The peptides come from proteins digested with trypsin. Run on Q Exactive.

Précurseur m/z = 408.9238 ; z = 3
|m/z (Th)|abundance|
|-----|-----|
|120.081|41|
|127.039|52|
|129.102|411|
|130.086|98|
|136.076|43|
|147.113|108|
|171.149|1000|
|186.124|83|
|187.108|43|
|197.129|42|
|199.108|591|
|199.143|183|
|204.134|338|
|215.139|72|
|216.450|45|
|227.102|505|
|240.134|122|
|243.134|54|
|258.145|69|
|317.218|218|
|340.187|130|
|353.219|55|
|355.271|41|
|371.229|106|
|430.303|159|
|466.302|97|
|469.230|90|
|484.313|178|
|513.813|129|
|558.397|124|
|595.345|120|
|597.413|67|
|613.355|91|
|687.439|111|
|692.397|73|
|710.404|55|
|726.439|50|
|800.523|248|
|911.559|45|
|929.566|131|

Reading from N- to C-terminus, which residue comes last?
K (lysine).

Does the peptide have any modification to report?
No, none.

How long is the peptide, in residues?
Peptide length = 11 residues.

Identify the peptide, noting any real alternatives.
VVPELEKLLGK
Estimated probability: 99%

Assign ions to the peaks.
  147.113 y1
  204.134 y2
  317.218 y3
  430.303 y4
  558.397 y5
  687.439 y6
  800.523 y7
  929.566 y8
  513.813 y9++
  199.143 b2
  129.102 y1-H2O
  130.086 y1-NH3
  186.124 y2-H2O
  187.108 y2-NH3
  911.559 y8-H2O
  171.149 a2
  197.129 int. VP
  199.108 int. PE-CO
  215.139 int. EL-CO
  227.102 int. PE
  240.134 int. EK-H2O
  243.134 int. EL
  258.145 int. EK
  340.187 int. PEL
  353.219 int. LEK-H2O
  355.271 int. KLL
  371.229 int. LEK
  469.230 int. PELE
  484.313 int. LEKL
  710.404 int. PELEKL

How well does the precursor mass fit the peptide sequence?
Referenced to the computed m/z of 408.9236, the error is +0.5 ppm.

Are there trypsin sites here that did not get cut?
Yes: after K7 (1 in all).